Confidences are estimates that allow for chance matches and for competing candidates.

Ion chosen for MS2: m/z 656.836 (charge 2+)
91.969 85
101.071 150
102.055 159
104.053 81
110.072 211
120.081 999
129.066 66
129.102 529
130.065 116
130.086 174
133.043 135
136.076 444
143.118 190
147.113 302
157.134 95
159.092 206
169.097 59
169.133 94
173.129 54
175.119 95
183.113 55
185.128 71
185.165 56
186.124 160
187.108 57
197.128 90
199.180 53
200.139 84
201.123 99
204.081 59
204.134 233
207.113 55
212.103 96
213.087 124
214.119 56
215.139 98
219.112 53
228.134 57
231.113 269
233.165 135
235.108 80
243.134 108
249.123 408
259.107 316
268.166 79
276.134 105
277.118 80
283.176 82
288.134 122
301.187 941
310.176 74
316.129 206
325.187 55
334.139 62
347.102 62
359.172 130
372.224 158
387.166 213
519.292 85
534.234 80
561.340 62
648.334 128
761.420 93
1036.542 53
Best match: EFGAFIEFAPGK [fair]; or EFGAFLEFAPGK [speculative]
Annotation, taking the likeliest candidate:
101.071	internal GA-28
102.055	a1
120.081	imm F
129.066	internal GA
129.102	y1-18
130.086	y1-17
147.113	y1
169.097	internal AP
186.124	y2-18
187.108	y2-17
204.134	y2
215.139	internal IE-28
219.112	internal AF
243.134	internal IE
249.123	a2
259.107	b2-18
276.134	internal FGA
277.118	b2
283.176	y3-18
301.187	y3
316.129	b3-18
334.139	b3
372.224	y4
387.166	b4-18
519.292	y5
534.234	b5-18
648.334	y6
761.420	y7
1036.542	y10

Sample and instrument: Cleaved with trypsin. Instrument: Q Exactive, HCD.